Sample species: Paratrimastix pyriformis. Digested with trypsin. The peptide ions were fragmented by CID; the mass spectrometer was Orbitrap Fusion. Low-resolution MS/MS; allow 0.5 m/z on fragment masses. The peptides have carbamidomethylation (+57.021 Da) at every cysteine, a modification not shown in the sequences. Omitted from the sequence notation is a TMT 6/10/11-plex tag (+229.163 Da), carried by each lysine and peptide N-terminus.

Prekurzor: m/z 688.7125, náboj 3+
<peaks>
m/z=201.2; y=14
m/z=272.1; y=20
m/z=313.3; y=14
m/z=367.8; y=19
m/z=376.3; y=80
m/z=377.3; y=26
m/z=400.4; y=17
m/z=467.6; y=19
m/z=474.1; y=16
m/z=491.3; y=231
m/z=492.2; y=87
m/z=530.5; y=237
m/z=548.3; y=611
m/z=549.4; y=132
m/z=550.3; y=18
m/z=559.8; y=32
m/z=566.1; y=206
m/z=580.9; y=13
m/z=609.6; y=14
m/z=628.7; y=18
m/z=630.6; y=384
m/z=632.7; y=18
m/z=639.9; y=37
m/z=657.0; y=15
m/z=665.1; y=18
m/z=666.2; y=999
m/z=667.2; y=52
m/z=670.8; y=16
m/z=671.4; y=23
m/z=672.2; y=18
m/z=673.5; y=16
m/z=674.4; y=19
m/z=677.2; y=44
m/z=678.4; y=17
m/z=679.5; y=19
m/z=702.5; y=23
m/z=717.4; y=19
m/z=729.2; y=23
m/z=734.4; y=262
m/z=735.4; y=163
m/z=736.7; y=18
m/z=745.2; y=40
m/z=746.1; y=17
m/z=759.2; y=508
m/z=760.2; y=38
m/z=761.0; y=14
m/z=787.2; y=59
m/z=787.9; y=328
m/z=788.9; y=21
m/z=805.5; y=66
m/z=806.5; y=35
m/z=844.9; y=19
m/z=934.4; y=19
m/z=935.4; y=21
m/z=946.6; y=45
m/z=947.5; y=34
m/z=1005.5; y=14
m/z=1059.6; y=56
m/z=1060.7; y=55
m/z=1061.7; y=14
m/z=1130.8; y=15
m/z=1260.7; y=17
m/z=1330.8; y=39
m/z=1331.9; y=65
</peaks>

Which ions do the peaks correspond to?
376.3 [y1 +K], 491.3 [y2 +D], 548.3 [y3 +G], 734.4 [y4 +W], 805.5 [y5 +A], 559.8 [y8++ +IAE], 787.9 [y12++], 702.5 [b4], 946.6 [b6 +PF], 1059.6 [b7 +I], 530.5 [b7++], 566.1 [b8++ +A], 630.6 [b9++ +E], 1330.8 [b10 +A], 666.2 [b10++], 759.2 [b11++ +W], 492.2 [y2 isotope], 549.4 [y3 isotope], 735.4 [y4 isotope], 806.5 [y5 isotope], 947.5 [b6 isotope]

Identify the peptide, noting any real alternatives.
FLPDPFIAEAWGDK
Certainty: confident

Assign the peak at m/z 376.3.
m/z 376.3 is labelled y1, which refers to the last residue (K), charge 1+.

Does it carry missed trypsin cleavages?
Count: 0.